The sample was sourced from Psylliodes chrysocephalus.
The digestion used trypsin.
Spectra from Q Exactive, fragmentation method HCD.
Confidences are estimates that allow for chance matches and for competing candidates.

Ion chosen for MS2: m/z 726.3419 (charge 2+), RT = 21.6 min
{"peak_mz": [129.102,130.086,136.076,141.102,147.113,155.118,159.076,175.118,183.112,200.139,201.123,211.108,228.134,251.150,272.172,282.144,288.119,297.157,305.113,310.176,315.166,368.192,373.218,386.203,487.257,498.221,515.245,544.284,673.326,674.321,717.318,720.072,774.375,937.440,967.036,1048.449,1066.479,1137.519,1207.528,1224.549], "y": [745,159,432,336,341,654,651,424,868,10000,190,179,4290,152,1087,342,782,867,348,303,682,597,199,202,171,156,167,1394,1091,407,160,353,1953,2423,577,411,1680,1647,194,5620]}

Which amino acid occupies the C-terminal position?
Arginine, symbol R.

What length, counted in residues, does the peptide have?
13 residues long.

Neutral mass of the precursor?
Taking the proton mass 1.00728 off the m/z and then multiplying by 2 gives 1450.669 Da.

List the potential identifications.
NISAEYTEGNTPR (99%)

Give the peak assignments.
y1 = 175.118; y2 = 272.172; y3 = 373.218; y4 = 487.257; y5 = 544.284; y6 = 673.326; y7 = 774.375; y8 = 937.440; y9 = 1066.479; y10 = 1137.519; y11 = 1224.549; b2 = 228.134; b3 = 315.166; b4 = 386.203; b5 = 515.245; y11-NH3 = 1207.528; b2-NH3 = 211.108; b3-H2O = 297.157; b4-H2O = 368.192; b5-NH3 = 498.221; a2 = 200.139; internal-SA = 159.076; internal-IS-H2O = 183.112; internal-IS = 201.123; internal-SAE = 288.119; Y immonium = 136.076

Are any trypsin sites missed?
Missed sites: 0.

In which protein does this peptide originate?
Glycogen [starch] synthase (PSYICH_LOCUS8756, A0A9P0GFC7), residues 174 to 186.

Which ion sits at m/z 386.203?
The ion b4 accounts for m/z 386.203: the first 4 residues (NISA), charge 1+.